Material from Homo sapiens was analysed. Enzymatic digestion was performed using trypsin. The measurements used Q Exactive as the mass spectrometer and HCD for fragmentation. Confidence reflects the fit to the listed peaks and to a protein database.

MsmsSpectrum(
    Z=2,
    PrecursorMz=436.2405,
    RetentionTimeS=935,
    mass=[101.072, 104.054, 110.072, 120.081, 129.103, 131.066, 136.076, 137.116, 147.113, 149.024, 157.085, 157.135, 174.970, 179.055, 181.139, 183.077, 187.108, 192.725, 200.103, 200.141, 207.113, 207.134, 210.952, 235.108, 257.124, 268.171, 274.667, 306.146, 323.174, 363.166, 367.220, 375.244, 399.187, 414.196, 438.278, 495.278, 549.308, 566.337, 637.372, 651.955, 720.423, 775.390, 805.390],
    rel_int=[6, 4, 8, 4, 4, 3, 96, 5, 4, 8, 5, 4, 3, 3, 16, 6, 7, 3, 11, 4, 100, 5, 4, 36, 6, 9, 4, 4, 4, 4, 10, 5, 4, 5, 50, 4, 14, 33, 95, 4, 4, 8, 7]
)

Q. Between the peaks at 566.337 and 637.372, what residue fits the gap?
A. Spacing 71.035 -> alanine (A), residue mass 71.037.

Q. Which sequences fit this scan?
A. AYAQGISR[Label:13C(6)] (0.99)

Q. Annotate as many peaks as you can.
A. a2 (207.113) | immonium Y (136.076) | y6 (637.372) | y4 (438.278) | b2 (235.108) | y5 (566.337) | y1 (181.139) | y5-NH3 (549.308) | int(AQ) (200.103) | y2 (268.171) | int(AQG) (257.124) | immonium Q (101.072) | b3 (306.146) | y5-H2O++ (274.667) | int(YAQ) (363.166)